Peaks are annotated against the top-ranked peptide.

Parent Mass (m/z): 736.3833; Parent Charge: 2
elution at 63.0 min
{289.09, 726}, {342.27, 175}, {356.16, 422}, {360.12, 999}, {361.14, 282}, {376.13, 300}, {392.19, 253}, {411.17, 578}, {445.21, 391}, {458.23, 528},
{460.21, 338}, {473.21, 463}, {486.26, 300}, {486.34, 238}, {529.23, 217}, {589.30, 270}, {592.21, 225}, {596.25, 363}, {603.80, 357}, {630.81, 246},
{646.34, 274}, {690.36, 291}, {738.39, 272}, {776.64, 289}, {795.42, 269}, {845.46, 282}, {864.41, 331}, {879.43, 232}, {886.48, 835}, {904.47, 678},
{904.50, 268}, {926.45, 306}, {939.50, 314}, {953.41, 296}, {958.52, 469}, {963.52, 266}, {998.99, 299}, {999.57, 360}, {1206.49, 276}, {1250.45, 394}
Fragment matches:
  690.36 y6
  886.48 y8
  999.57 y9
  289.09 b2
  360.12 b3
  473.21 b4
  445.21 a4
Shortlist:
#1 [+42.0106]-MDAILPVPVDGFR [0.90]
PTMs: acetylation on the N-terminus | Chemical formula: C67H106N16O19S | Theoretical neutral mass: 1470.7541 Da | Intensity explained: 28% | Backbone bonds with an ion: 5 of 12 | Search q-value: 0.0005 | Protein's organism: Arabidopsis thaliana | Precursor neutral mass: 1470.752 Da | Order not shown by the fragments: M1-D2, P6-V7, P8-R13

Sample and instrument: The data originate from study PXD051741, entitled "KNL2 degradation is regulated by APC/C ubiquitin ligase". Organism of origin: Arabidopsis thaliana. Peptides were generated by digestion with trypsin. The instrument in this experiment was maXis.